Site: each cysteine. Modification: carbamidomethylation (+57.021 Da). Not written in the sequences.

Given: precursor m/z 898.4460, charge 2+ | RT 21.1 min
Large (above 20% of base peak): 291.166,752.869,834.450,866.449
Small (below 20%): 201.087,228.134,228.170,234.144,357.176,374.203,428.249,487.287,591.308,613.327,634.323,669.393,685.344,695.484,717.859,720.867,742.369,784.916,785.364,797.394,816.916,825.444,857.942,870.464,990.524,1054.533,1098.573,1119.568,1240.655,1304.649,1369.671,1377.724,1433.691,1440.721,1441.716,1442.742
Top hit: VKAEGQEKEVM[Oxidation]LM[Oxidation]GSK
Posterior probability: 99%
Close rivals: none
Mods: oxidation on M11 and oxidation on M13
Elemental formula: C74H130N20O27S2
Monoisotopic mass: 1794.8856 Da
Error: -4.5 ppm
Backbone bonds with an ion: 9 of 15
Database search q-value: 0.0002
Protein: Cytochrome c assembly protein (Fjoh_2951, A5FFP0)
Location: 311-326
Protein's organism: Flavobacterium johnsoniae
Order not shown by the fragments: V1-K2, A3-E4, G5-Q6, M11-M13, S15-K16
Assignments:
228.170,b2
234.144,y2
291.166,y3
374.203,y4-CH4SO
428.249,b4
487.287,y5-CH4SO
613.327,b6
634.323,y6-CH4SO
742.369,b7
797.394,y7
866.449,prec-CH4SO²⁺
870.464,b8
990.524,y9-CH4SO
1054.533,y9
1098.573,b10
1119.568,y10-CH4SO
1304.649,y12-CH4SO
1433.691,y13-CH4SO

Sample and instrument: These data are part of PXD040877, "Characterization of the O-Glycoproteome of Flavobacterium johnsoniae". The sample was prepared from Flavobacterium johnsoniae UW101. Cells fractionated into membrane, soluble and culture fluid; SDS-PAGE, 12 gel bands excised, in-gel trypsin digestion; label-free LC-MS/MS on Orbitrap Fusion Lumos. The sample: strain: UW101; extract: SDS-PAGE gel bands, trypsin digest. Digestion of the proteins employed trypsin. Acquisition was done on Orbitrap Fusion Lumos.